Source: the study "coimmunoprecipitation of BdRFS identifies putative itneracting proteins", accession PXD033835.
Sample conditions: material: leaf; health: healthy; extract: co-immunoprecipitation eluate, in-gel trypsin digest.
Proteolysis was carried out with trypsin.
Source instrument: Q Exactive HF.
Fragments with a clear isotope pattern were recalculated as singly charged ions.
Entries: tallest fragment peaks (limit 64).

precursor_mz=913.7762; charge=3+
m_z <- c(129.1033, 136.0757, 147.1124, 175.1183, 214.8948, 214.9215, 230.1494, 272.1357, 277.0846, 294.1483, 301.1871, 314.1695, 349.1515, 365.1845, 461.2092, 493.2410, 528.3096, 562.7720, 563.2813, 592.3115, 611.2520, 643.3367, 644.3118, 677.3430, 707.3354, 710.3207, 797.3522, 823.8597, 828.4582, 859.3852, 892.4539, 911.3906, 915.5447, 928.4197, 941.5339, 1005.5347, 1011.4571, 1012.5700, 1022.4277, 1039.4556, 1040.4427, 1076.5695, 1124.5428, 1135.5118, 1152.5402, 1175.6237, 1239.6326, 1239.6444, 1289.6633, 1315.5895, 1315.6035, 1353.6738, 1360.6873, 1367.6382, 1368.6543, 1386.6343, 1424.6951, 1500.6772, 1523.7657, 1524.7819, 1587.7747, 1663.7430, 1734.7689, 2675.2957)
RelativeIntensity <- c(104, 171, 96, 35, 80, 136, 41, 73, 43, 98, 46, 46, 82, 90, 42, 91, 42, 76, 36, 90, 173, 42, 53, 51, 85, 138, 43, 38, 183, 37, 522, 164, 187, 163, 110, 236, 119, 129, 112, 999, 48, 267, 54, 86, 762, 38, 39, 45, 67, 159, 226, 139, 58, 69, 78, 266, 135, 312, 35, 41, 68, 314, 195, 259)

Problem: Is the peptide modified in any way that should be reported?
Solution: Yes, it carries oxidation on M23.

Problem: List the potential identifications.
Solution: RDHSDVSNQLYANYAIGKDVQAM(ox)K (prob. 99%)

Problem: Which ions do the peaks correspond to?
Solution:
b9	1039.46
b10	1152.54
y8	892.45
b14	1663.74
b13	1500.68
y10	1076.57
b12	1386.63
y9	1005.53
b11	1315.60
b15	1734.77
y8-CH4SO	828.46
b5	611.25
immonium Y	136.08
b8	911.39
y12	1353.67
b6	710.32
y13	1424.70
y10-CH4SO	1012.57
a9	1011.46
b9-NH3	1022.43
y9-CH4SO	941.53
y1-H2O	129.10
y2	294.15
y1	147.11
y4	493.24
y3	365.18
y5	592.31
b10-NH3	1135.51
y6	707.34
YAN internal	349.15
b2	272.14
y14	1587.77
a10	1124.54
y12++	677.34
y3-CH4SO	301.19
y11	1239.64
b7	797.35
y6-CH4SO	643.34
y5-CH4SO	528.31
y2-CH4SO	230.15
b14-NH3++	823.86
b15-NH3++	859.39

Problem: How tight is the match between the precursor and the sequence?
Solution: The error is -0.5 ppm relative to the theoretical m/z of 913.7767.